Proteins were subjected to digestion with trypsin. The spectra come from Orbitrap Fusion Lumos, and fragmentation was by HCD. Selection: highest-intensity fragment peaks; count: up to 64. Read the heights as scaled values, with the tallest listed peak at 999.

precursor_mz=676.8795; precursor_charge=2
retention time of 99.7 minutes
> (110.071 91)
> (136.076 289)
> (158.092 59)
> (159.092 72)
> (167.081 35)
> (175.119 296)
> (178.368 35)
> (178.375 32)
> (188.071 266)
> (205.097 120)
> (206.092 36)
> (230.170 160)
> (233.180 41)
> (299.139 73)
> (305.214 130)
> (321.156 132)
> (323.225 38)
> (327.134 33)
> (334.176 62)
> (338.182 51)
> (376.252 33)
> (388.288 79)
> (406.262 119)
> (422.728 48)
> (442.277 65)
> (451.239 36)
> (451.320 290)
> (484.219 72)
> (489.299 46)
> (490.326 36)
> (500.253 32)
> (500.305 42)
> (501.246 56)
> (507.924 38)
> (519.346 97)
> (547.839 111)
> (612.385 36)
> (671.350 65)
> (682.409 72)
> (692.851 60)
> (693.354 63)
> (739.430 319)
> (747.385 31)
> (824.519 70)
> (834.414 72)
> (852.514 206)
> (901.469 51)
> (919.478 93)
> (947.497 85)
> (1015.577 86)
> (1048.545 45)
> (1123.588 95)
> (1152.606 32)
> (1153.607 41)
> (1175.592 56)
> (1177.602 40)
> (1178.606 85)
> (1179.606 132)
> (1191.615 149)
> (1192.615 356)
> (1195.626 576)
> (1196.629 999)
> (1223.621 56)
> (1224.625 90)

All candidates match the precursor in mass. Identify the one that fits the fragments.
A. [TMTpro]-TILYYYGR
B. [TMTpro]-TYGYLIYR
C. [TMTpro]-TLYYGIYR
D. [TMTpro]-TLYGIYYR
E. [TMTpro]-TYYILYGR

Choose D, [TMTpro]-TLYGIYYR. For the b and y ions, the match counts are 5 for A, 5 for B, 9 for C, 12 for D and 3 for E.

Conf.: almost certain
Fragment annotation: Y immonium = 136.076, y1-NH3 = 158.092, y1 = 175.119, cleaved tag = 305.214, y2-NH3 = 321.156, LYG internal = 334.176, y2 = 338.182, b1 = 406.262, y3-NH3 = 484.219, y3 = 501.246, b2 = 519.346, y5 = 671.350, b3 = 682.409, b4 = 739.430, a5 = 824.519, y6 = 834.414, b5 = 852.514, y7 = 947.497, b6 = 1015.577